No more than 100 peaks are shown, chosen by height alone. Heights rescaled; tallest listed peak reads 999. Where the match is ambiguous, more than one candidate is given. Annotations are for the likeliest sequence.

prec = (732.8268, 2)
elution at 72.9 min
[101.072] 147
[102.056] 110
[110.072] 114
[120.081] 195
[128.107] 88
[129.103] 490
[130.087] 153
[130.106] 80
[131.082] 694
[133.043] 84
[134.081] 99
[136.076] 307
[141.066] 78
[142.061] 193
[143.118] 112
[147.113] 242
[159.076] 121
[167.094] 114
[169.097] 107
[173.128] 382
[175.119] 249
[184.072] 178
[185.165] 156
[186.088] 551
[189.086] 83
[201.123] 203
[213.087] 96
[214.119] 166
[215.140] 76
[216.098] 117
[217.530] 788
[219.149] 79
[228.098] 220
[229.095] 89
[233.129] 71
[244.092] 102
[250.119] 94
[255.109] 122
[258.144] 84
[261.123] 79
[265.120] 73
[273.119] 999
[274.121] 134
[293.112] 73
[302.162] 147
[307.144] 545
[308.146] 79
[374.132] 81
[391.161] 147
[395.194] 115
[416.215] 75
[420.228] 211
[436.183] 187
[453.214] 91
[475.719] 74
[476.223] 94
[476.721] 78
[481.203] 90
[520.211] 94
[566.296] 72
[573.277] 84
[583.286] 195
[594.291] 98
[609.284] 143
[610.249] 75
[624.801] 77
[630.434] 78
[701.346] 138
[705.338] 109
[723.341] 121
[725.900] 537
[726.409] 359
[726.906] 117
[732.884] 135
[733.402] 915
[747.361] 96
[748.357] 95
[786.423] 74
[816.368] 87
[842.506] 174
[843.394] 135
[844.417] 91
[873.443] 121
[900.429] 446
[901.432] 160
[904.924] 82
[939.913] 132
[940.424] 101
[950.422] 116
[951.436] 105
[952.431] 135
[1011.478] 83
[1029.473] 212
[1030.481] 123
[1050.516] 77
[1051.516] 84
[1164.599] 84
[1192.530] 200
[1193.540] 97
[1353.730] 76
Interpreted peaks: 147.113 = y_1, 307.144 = y_2, 420.228 = y_3, 583.286 = y_4, 900.429 = y_7, 1029.473 = y_8, 1192.530 = y_9, 159.076 = b_1, 273.119 = b_2, 436.183 = b_3, 129.103 = y_1-H2O, 130.087 = y_1-NH3, 255.109 = b_2-H2O, 131.082 = a_1, 102.056 = immonium E, 133.043 = immonium C(cam), 136.076 = immonium Y, 130.106 = y_1-H2O iso1, 274.121 = b_2 iso1, 308.146 = y_2 iso1, 901.432 = y_7 iso1, 1030.481 = y_8 iso1, 1193.540 = y_9 iso1
Match: [Carbamidomethyl]-TNYEGPYYIC[Carbamidomethyl]K
ID confidence: fairly confident
Molecular formula: C66H93N15O21S
Monoisotopic mass: 1463.6391 Da
Share of listed intensity explained: 35%
Cleavages seen: 8 of 10
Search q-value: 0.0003
Protein: Zinc finger CCCH domain-containing protein 7A (ZC3H7A, Q8IWR0)
Location: 497-507
Measured neutral mass: 1463.639 Da
Order taken from the database: G5-Y7

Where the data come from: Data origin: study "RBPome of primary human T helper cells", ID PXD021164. This one is from Homo sapiens. The sample: material: CD4+ T helper cells (TH0 culture); treatment: UV crosslinking; extract: oligo-dT RNA interactome capture eluate, RNase treated. Proteins were subjected to digestion with trypsin. Instrument: Q Exactive HF, HCD.